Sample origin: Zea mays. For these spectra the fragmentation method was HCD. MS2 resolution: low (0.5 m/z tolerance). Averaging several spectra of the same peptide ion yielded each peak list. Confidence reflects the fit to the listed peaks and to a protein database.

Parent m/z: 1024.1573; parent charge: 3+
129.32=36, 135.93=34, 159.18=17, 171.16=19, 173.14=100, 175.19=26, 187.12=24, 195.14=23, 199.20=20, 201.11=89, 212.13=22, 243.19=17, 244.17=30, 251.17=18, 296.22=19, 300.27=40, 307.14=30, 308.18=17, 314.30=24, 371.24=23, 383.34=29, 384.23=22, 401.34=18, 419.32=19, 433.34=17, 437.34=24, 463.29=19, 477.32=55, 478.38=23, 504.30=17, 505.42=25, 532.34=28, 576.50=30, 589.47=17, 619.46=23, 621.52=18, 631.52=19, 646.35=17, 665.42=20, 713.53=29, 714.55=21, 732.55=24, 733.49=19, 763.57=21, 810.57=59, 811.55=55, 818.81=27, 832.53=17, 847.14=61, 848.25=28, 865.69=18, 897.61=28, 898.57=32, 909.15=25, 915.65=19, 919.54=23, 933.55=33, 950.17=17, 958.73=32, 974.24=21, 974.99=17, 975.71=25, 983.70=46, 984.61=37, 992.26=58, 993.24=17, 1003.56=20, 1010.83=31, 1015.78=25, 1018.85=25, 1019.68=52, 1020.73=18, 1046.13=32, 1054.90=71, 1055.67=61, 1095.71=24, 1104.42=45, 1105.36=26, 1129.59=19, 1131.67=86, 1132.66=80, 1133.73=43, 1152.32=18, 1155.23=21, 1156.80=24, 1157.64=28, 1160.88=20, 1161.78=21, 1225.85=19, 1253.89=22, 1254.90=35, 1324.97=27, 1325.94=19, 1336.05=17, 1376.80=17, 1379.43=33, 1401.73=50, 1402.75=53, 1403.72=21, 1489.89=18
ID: SIISYGELVAATGDGFNN[Deamidated]EPHSPHVGLC[Carbamidomethyl]K, 55%; alternatively SIISYGELVAATGDGFN[Deamidated]NEPHSPHVGLC[Carbamidomethyl]K, 45%
The fragments leave the site open.
Interpreted peaks (top candidate): 173.14 a2+, 201.11 b2+, 1131.67 y10+, 1054.90 y20++, 810.57 y7+, 477.32 y4+, 1019.68 y19++, 1104.42 y21++ or b11+, 135.93 imm. Y, 933.55 y17++, 1379.43 y26++, 307.14 y2+, 576.50 y5+, 713.53 y6+, 383.34 b4-H2O+, 897.61 y8+, 818.81 y14++, 314.30 b3+, 478.38 y4+ M+1, 1225.85 y23++, 296.22 b3-H2O+, 401.34 b4+, 621.52 b6+, 1489.89 y13+, 865.69 b25+++, 1336.05 y25++